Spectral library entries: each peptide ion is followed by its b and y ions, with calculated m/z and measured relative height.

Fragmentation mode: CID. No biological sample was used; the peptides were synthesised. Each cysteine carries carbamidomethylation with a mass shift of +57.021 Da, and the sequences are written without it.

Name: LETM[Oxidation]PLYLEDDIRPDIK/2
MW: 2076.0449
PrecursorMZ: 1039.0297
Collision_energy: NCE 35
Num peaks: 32
344.182 3 b3
375.224 1 y3
472.277 22 y4
491.217 13 b4
588.270 3 b5
628.378 30 y5
688.856 3 y11(2+)
701.354 8 b6
741.462 100 y6
793.925 50 y13(2+)
803.395 4 b13(2+)
856.489 43 y7
864.417 22 b7
867.443 28 y14(2+)
909.435 38 b15(2+)
917.966 75 y15(2+)
965.977 22 b16(2+)
971.516 26 y8
977.501 14 b8
1100.558 34 y9
1106.544 8 b9
1213.642 72 y10
1221.571 16 b10
1336.598 37 b11
1376.706 45 y11
1449.682 7 b12
1489.790 4 y12
1586.842 74 y13
1605.783 22 b13
1702.836 1 b14
1817.863 70 b15
1930.947 3 b16

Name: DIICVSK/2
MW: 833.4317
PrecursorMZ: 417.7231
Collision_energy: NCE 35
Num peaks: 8
229.118 32 b2
234.145 3 y2
303.668 3 y5(2+)
342.202 5 b3
493.244 14 y4
601.301 2 b5
606.328 100 y5
688.333 3 b6

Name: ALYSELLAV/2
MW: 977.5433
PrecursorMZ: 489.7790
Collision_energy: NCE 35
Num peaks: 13
185.128 12 b2
189.123 19 y2
302.207 27 y3
348.192 12 b3
415.292 27 y4
435.224 12 b4
544.334 8 y5
564.266 23 b5
631.366 8 y6
677.350 27 b6
790.435 69 b7
794.429 8 y7
861.472 100 b8

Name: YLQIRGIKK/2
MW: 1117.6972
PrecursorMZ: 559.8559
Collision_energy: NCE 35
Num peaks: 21
223.160 3 y4(2+)
275.208 9 y2
277.155 11 b2
301.211 1 y5(2+)
357.753 1 y6(2+)
388.292 4 y3
405.213 5 b3
421.782 13 y7(2+)
422.756 4 b7(2+)
445.313 13 y4
478.324 19 y8(2+)
486.803 11 b8(2+)
518.297 4 b4
601.414 9 y5
674.398 9 b5
714.498 13 y6
731.420 1 b6
842.557 27 y7
844.504 62 b7
955.641 1 y8
972.599 100 b8

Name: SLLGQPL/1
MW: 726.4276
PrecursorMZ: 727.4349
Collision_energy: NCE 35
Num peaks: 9
229.155 6 y2
314.207 14 b3
357.213 3 y3
371.229 5 b4
414.235 6 y4
499.287 100 b5
527.319 14 y5
596.340 10 b6
640.403 2 y6

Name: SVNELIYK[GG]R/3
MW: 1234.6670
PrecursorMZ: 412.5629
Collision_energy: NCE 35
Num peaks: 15
175.119 1 y1
187.108 10 b2
290.664 12 y3(2+)
347.206 5 y4(2+)
403.748 2 y5(2+)
417.257 3 y2
430.193 2 b4
468.269 2 y6(2+)
525.291 100 y7(2+)
543.277 8 b5
574.825 2 y8(2+)
580.320 21 y3
656.361 2 b6
693.404 6 y4
806.488 3 y5